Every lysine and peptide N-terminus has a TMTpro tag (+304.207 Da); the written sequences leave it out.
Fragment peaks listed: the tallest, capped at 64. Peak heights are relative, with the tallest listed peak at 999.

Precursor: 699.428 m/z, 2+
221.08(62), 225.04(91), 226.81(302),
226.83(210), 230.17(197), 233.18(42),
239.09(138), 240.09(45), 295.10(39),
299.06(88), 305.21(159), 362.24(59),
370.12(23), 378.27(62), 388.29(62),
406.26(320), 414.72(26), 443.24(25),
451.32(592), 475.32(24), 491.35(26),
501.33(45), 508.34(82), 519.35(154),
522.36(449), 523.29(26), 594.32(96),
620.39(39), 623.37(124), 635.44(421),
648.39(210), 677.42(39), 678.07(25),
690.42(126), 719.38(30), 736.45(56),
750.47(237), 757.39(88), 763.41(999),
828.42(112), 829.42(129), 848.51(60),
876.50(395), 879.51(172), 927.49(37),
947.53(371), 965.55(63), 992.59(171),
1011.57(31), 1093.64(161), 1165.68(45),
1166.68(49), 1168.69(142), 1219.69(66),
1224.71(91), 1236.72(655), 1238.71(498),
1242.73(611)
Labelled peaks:
305.21 → intact tag
378.27 → a1
406.26 → b1
451.32 → y1
491.35 → a2
501.33 → b2-H2O
519.35 → b2
522.36 → y2
620.39 → a3
635.44 → y3
648.39 → b3
690.42 → prec-H2O++
750.47 → y4
763.41 → b4
848.51 → a5
876.50 → b5
879.51 → y5
947.53 → b6
992.59 → y6
Suggested sequence: TLEDIAK
Confidence: confident, 99%
Calculated monoisotopic mass: 1396.8423 Da
Matched intensity: 52%
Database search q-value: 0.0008
Protein match: DNA 3'-5' helicase (Bd3139, Q6MIL6)
Position in protein: 474-480
Organism: Bdellovibrio bacteriovorus
Neutral mass: 1396.841 Da
Order not shown by the fragments: none

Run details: Organism(s): Bdellovibrio bacteriovorus HD100. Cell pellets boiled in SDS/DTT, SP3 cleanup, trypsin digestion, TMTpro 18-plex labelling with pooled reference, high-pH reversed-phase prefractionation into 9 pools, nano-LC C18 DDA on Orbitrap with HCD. Experimental condition: strain: HD100 and K-12 MG1655; material: cell pellet; genotype: wild type; medium: Ca/HEPES buffer. Digestion: trypsin. Instrument | Orbitrap Fusion Lumos.